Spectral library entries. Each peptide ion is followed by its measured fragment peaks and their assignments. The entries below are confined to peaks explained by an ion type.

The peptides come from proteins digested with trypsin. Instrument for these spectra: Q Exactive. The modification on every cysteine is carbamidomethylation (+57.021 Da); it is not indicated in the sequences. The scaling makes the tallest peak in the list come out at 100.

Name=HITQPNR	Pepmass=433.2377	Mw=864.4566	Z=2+
idx,mass,Rel. Int.,Annotation
1,728.404,53,y6
2,615.323,100,y5
3,514.273,5,y4
4,386.215,17,y3
5,369.190,40,y3-NH3
6,272.136,6,y2-NH3
7,251.151,25,b2
8,230.113,5,int(TQ)
9,223.156,99,a2
10,212.103,11,int(PN)
11,175.119,16,y1
12,112.087,3,Imm-R-NH3
Probability: 0.99

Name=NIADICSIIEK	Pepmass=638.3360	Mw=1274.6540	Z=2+
idx,mass,Rel. Int.,Annotation
1,1048.528,23,y9
2,977.497,6,y8
3,862.473,6,y7
4,749.384,10,y6
5,589.358,6,y5
6,502.322,4,y4
7,476.182,3,int(DICS)
8,414.197,3,b4
9,389.239,10,y3
10,389.150,4,int(DIC)
11,361.154,9,int(ICS)
12,343.144,11,int(ICS-H2O)
13,300.155,6,int(IAD)
14,299.172,4,b3
15,276.157,6,y2
16,258.145,9,y2-H2O
17,248.069,3,int(CS)
18,230.060,2,int(CS-H2O)
19,229.119,3,int(DI)
20,228.135,18,b2
21,211.108,3,b2-NH3
22,201.124,7,int(SI)
23,200.139,100,a2
24,183.113,19,int(SI-H2O)
25,147.113,12,y1
26,133.044,6,Imm-C(cam)
27,130.086,7,y1-NH3
28,129.103,9,y1-H2O
Probability: 0.99

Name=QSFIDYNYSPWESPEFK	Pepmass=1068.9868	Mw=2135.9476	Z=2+
idx,mass,Rel. Int.,Annotation
1,1383.619,10,y11
2,1106.515,15,y9
3,1019.474,37,y8
4,736.356,11,y6
5,607.309,43,y5
6,589.300,6,y5-H2O
7,574.256,11,b5-NH3
8,573.267,10,b5-H2O
9,520.281,91,y4
10,500.214,22,int(SPWE)
11,458.245,7,b4-H2O
12,413.184,17,int(PWE)
13,405.214,7,y3-H2O
14,393.141,8,int(DYN)
15,376.189,8,int(FID)
16,374.171,6,int(PEF)
17,363.166,36,b3
18,345.157,36,b3-H2O
19,314.133,5,int(ESP)
20,296.125,5,int(ESP-H2O)
21,294.183,51,y2
22,284.140,15,int(PW)
23,278.114,8,int(YN)
24,256.145,9,int(PW-CO)
25,251.104,5,int(YS)
26,235.109,6,int(SF)
27,229.118,7,int(ID)
28,227.103,16,int(PE)
29,216.098,32,b2
30,207.112,6,int(SF-CO)
31,201.125,6,int(ID-CO)
32,199.108,7,int(PE-CO)
33,199.070,6,b2-NH3
34,198.088,34,b2-H2O
35,185.093,8,int(SP)
36,159.092,16,Imm-W
37,147.113,17,y1
38,136.076,26,Imm-Y
39,130.087,8,y1-NH3
40,129.103,19,y1-H2O
41,120.081,100,Imm-F
42,101.072,5,a1
Probability: 0.99